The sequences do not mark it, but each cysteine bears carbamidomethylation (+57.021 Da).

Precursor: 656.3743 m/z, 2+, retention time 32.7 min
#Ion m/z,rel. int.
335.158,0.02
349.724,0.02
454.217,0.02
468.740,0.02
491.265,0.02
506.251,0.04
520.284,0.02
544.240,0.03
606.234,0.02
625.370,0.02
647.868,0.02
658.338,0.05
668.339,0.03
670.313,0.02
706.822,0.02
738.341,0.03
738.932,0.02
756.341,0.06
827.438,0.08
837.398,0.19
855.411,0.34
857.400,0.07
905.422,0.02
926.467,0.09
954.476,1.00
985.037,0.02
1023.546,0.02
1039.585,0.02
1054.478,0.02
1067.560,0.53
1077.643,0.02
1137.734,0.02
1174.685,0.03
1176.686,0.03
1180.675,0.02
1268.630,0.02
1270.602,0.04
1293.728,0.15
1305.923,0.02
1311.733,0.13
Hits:
* RHPDYSVVLLL, 0.99
Mass error: -0.5 ppm | Backbone bonds with an ion: 6 of 10 | Protein's organism: Homo sapiens | Observed mass: 1310.734 Da
Marked peaks:
506.251: b4
335.158: b5++
756.341: b6
855.411: b7
954.476: b8
1067.560: b9
837.398: b7-H2O
468.740: b8-H2O++
1311.733: prec

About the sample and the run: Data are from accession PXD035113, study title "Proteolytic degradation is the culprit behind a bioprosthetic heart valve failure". In terms of species, the sample is from Homo sapiens. Proteins were cut into peptides with trypsin. The experiment used maXis as its mass spectrometer.